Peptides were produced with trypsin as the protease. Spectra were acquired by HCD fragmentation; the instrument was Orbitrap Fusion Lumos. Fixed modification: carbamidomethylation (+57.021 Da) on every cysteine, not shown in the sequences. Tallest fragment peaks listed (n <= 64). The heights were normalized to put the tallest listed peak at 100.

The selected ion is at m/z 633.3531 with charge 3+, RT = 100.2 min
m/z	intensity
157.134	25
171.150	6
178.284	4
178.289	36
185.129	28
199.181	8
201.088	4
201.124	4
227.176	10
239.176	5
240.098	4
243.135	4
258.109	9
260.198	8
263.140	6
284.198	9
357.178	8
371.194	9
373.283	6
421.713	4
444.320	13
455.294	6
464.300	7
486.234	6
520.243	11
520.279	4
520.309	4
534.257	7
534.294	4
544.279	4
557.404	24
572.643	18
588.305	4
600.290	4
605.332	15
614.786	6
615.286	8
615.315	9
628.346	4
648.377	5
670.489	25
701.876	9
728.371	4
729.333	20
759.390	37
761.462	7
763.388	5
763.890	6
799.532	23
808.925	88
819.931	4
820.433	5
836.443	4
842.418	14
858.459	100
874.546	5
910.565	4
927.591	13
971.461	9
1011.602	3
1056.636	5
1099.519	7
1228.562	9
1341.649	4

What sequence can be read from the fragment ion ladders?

The precursor appears at m/z 633.3531 with charge 3+; its neutral mass is 1897.037 Da.

y ions read from the C-terminal end; the starting point is water plus a proton (19.018):
y2 260.198: +241.180 = a gap consistent with K + L/I
y3 373.283: +113.085 = L/I
y4 444.320: +71.037 = A
y5 557.404: +113.084 = L/I
y6 670.489: +113.085 = L/I
y7 799.532: +129.043 = E
y8 927.591: +128.059 = Q
y9 1056.636: +129.045 = E
Beyond the last y ion, up to the whole peptide (MH+): 841.41 = a gap of unknown composition

Reading from the N-terminal end, the b series starts at a proton (1.007):
b2 227.176: +226.169 = maybe L/I + L/I
b? 600.290: +373.114 = a gap of unknown composition
b? 729.333: +129.043 = E
b? 842.418: +113.085 = L/I
b? 971.461: +129.043 = E
b? 1099.519: +128.058 = Q
b? 1228.562: +129.043 = E
b? 1341.649: +113.087 = L/I

So far the sequence reads [226.169 Da][373.114 Da]ELEQELLAL[241.180 Da], with masses in place of the unread parts. L = Leu or Ile.

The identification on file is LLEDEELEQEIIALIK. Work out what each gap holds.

The gap of 226.169 is LL, calculated 226.168.
The gap of 373.114 is EDE, calculated 373.112.
The gap of 241.180 is IK, calculated 241.179.
The whole peptide comes to 1897.030 Da, against 1897.037 measured.

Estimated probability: 99%
Identified fragments:
* 199.181 = a2
* 227.176 = b2
* 260.198 = y2
* 371.194 = int. LEQ
* 373.283 = y3
* 444.320 = y4
* 455.294 = y8-H2O(2+)
* 464.300 = y8(2+)
* 520.309 = y9-NH3(2+)
* 557.404 = y5
* 600.290 = b5
* 670.489 = y6
* 729.333 = b6
* 799.532 = y7
* 836.443 = y14(2+)
* 842.418 = b7
* 910.565 = y8-NH3
* 927.591 = y8
* 971.461 = b8
* 1056.636 = y9
* 1099.519 = b9
* 1228.562 = b10
* 1341.649 = b11